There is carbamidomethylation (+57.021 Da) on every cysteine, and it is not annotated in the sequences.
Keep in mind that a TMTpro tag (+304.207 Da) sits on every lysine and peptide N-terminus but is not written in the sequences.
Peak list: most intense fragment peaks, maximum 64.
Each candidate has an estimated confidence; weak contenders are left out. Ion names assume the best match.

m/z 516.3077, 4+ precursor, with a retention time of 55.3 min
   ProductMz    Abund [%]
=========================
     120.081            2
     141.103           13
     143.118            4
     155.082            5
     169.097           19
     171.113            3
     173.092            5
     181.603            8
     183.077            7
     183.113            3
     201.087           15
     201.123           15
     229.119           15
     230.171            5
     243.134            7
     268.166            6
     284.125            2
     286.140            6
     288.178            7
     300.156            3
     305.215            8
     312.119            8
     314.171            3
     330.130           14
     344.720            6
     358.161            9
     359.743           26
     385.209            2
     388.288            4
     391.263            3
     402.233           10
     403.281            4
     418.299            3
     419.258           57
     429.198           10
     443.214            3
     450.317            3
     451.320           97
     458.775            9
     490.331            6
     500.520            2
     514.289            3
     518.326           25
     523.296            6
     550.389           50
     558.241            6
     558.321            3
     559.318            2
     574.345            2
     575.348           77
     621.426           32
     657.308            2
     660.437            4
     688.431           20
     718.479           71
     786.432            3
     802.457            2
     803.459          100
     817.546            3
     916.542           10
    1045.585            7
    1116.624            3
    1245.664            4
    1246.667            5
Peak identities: 451.320 -> y1 +K, 550.389 -> y2 +V, 621.426 -> y3 +A, 718.479 -> y4 +P, 359.743 -> y4^2+, 817.546 -> y5 +V, 419.258 -> b1 +N, 518.326 -> b2 +V, 575.348 -> b3 +G, 688.431 -> b4 +L, 803.459 -> b5 +D, 916.542 -> b6 +I, 1045.585 -> b7 +E, 1116.624 -> b8 +A, 1245.664 -> b9 +E, 558.321 -> b3-17, 786.432 -> b5-17, 391.263 -> a1, 490.331 -> a2, 660.437 -> a4, 141.103 -> int PA-28, 143.118 -> int GL-28, 169.097 -> int PA, 171.113 -> int GL, 173.092 -> int EA-28, 183.077 -> int EA-18, 201.087 -> int EA, 201.123 -> int LD-28, 229.119 -> int LD, 243.134 -> int IE, 268.166 -> int VPA, 286.140 -> int GLD, 300.156 -> int AEV, 312.119 -> int EAE-18, 314.171 -> int IEA, 330.130 -> int EAE, 358.161 -> int DIE, 385.209 -> int VGLD, 429.198 -> int DIEA, 443.214 -> int IEAE, 305.215 -> tag ion, 1246.667 -> b9 13C
Sequence: NVGLDIEAEVPAVK, 99%
PTMs: only the fixed ones
Molecular formula: C80[13C]14H158N18[15N]4O28
Theoretical neutral mass: 2061.1967 Da
Matched intensity: 89%
Bond coverage: 13 of 13
Neutral mass: 2061.202 Da
Stretches of unproven order: none

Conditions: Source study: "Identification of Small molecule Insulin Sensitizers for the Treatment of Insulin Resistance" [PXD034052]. The material is from Mus musculus. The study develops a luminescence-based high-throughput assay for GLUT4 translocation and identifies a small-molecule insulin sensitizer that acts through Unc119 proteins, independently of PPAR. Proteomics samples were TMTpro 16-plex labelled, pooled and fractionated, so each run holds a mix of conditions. Reduction, alkylation, SP3 cleanup, trypsin/Lys-C digestion, TMTpro-16plex labelling, pooling, basic pH reverse-phase fractionation (24 fractions, 12 analysed), stage-tip desalting, LC-MS/MS on Orbitrap Eclipse. Sample conditions: multiplex: pooled TMTpro-16plex channels of mixed experimental conditions. The peptides result from digestion with trypsin. For these measurements the instrument was Orbitrap Eclipse and fragmentation was done by HCD.